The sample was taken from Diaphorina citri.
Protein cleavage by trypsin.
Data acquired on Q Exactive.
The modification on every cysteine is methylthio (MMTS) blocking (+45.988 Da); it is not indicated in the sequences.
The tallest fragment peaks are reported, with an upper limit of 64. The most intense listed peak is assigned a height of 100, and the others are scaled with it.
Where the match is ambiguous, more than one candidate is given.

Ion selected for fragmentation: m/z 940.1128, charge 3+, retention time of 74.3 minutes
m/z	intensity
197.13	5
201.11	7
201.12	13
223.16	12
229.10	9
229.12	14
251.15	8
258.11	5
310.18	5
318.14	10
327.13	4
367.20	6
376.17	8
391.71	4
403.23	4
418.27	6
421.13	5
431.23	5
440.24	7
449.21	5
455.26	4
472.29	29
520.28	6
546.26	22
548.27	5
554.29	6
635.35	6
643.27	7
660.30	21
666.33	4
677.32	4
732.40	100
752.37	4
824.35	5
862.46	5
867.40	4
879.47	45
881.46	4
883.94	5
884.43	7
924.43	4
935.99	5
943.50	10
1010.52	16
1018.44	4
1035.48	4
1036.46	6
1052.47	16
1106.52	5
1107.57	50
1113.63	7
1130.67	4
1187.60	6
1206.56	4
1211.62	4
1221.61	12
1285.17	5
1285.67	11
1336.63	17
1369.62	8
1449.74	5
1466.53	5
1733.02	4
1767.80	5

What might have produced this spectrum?
EVVGYGFNGEPGYIDNPMFPYPSIR - near certain, 99%

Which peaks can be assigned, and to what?
ion	m/z
y(6)	732.40
y(9)	1107.57
y(7)	879.47
y(4)	472.29
PGYID internal	546.26
PGYIDN internal	660.30
y(11)	1336.63
y(8)	1010.52
b(10)	1052.47
b(2)	229.12
a(2)	201.12
y(10)	1221.61
PGY internal	318.14
PM internal	229.10
PMF internal	376.17
b(13)	1369.62
y(7)^2+	440.24
PM-28 internal	201.11
b(4)-18	367.20
a(5)	520.28
y(5)	635.35
y(9)^2+	554.29
GYID internal	449.21
y(15)^2+	883.94
b(5)	548.27
y(7)-17	862.46
y(12)	1449.74
y(7)-18^2+	431.23
b(3)-18	310.18
b(12)	1206.56
DNP internal	327.13
b(7)	752.37
y(4)-17	455.26

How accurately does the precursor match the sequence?
The error is +2.0 ppm, given a calculated m/z of 940.1109.

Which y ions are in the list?
y4, y5, y6, y7, y8, y9, y10, y11, y12 and y15.